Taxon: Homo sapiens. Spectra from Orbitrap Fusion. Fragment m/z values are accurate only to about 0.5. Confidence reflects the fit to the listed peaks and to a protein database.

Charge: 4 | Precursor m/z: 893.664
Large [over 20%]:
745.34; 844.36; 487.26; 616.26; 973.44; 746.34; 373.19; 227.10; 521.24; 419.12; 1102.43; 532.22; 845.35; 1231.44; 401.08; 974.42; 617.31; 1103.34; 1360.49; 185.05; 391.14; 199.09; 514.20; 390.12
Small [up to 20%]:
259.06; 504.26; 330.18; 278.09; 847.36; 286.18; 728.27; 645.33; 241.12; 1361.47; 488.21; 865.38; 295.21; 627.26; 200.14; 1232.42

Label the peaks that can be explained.
185.05	y1
286.18	y2
373.19	y3
487.26	y4
616.26	y5
745.34	y6
844.36	y7
973.44	y8
1102.43	y9
1231.44	y10
1360.49	y11
419.12	b4
532.22	b5
645.33	b6
865.38	b8
728.27	y6-NH3
401.08	b4-H2O
514.20	b5-H2O
627.26	b6-H2O
847.36	b8-H2O
391.14	a4
504.26	a5
488.21	y4 M+1
746.34	y6 M+1
845.35	y7 M+1
974.42	y8 M+1
1103.34	y9 M+1
1232.42	y10 M+1
1361.47	y11 M+1

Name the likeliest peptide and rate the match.
SDSEIIGYALDTLYNIISNEEEEEVEENSTR(+10) 99%